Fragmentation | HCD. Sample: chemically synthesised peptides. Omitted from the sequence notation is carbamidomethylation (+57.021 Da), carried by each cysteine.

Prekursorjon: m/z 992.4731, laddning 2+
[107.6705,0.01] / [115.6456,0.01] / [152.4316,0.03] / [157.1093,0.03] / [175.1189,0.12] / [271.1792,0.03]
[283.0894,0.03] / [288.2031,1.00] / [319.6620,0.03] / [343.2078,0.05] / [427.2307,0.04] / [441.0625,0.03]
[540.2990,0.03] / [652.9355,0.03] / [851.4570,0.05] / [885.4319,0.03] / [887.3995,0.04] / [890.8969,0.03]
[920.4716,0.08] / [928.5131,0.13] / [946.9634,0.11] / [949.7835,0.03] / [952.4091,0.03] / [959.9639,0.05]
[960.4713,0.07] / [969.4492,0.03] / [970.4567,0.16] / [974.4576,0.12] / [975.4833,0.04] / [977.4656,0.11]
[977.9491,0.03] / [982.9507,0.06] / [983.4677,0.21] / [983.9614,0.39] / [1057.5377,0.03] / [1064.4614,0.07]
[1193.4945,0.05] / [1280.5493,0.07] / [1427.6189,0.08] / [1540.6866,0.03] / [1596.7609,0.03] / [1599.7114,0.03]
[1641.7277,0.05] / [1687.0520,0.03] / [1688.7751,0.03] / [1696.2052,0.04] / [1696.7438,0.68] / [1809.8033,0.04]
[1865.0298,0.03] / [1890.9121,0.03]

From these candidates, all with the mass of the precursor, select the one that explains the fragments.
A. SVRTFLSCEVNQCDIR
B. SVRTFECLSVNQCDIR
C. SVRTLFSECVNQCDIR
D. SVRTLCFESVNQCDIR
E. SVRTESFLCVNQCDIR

C; SVRTLFSECVNQCDIR.

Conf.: 0.99
Peak identities: 175.1189 y1+, 288.2031 y2+, 1064.4614 y8+, 1193.4945 y9+, 1280.5493 y10+, 1427.6189 y11+, 1540.6866 y12+, 1641.7277 y13+, 343.2078 b3+, 920.4716 b8+, 1696.7438 b14+, 1809.8033 b15+, 157.1093 y1-H2O+, 271.1792 y2-NH3+, 887.3995 y7-NH3+, 890.8969 y14-NH3++, 427.2307 b4-NH3+, 983.4677 p-H2O++, 983.9614 p-NH3++